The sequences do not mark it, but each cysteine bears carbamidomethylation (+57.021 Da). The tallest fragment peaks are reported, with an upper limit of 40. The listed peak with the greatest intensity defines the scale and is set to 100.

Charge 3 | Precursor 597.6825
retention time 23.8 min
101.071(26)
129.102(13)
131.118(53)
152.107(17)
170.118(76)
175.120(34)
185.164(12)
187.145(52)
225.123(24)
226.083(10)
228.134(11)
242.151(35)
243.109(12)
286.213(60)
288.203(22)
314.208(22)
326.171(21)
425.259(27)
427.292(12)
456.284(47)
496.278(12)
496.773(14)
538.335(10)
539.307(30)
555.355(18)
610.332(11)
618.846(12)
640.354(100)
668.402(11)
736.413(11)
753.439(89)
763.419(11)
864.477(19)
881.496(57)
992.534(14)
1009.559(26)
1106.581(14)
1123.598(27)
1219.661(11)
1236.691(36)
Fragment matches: {"y1": 175.120, "y2": 288.203, "y3": 425.259, "y4": 539.307, "y5": 640.354, "y6": 753.439, "y7": 881.496, "y8": 1009.559, "y9": 1123.598, "y10": 1236.691, "y10++": 618.846, "b2": 242.151, "b3": 456.284, "b4": 555.355, "y6-NH3": 736.413, "y7-NH3": 864.477, "y8-NH3": 992.534, "y8-H2O++": 496.278, "y8-NH3++": 496.773, "y9-NH3": 1106.581, "y10-NH3": 1219.661, "y10-NH3++": 610.332, "b2-NH3": 225.123, "internal LN": 228.134, "internal NQ": 243.109, "internal K(+86.04)V-CO": 286.213, "internal K(+86.04)V": 314.208, "internal K(+86.04)VL": 427.292, "immonium Q": 101.071}
Candidate sequences: {"LQK(+86.04)VLNQQLTNHIR": "90%"}
Formula: C78H135N25O23
Matched intensity: 74%
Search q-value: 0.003
Order not fixed by the main ion series: L1-Q2

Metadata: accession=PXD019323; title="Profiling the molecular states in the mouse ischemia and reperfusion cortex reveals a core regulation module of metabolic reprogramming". Derived from Mus musculus. Proteolytic enzyme: trypsin. Instrument: Q Exactive Plus; fragmentation: HCD.